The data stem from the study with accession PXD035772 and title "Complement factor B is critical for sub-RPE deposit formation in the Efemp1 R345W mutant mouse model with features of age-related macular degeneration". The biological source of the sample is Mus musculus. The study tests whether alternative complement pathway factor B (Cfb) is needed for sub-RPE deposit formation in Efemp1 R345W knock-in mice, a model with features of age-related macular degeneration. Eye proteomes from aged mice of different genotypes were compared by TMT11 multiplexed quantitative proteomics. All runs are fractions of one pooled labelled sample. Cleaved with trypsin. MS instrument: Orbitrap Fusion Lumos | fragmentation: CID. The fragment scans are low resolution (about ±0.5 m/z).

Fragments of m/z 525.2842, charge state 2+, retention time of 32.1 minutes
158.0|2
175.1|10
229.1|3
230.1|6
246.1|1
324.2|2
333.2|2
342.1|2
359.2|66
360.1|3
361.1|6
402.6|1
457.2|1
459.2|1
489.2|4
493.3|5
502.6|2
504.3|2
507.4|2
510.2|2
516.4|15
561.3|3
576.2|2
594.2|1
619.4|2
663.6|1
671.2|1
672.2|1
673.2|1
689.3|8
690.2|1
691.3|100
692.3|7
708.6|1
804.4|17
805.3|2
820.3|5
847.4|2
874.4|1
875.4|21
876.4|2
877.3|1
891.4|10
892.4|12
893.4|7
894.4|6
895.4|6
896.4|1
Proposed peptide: [+229.1629]-MQSDLAR
ID confidence: 99%
Elemental formula: C40[13C]4H77N12[15N]O14S
Calculated monoisotopic mass: 1048.5538 Da
Bond coverage: 6 of 6
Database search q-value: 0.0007
Species: Mus musculus
Observed mass: 1048.554 Da
Annotation:
| m/z | ion |
|---|---|
| 158.0 | y1-NH3+ |
| 175.1 | y1+ |
| 229.1 | y2-NH3+ |
| 246.1 | y2+ |
| 333.2 | a1+ |
| 342.1 | y3-NH3+ |
| 359.2 | y3+ |
| 360.1 | y3+ iso1 |
| 361.1 | b1+ |
| 489.2 | b2+ |
| 516.4 | precursor-H2O++ |
| 561.3 | y5+ |
| 576.2 | b3+ |
| 689.3 | y6+ |
| 690.2 | y6+ iso1 |
| 691.3 | b4+ |
| 692.3 | b4+ iso1 |
| 804.4 | b5+ |
| 805.3 | b5+ iso1 |
| 875.4 | b6+ |
| 876.4 | b6+ iso1 |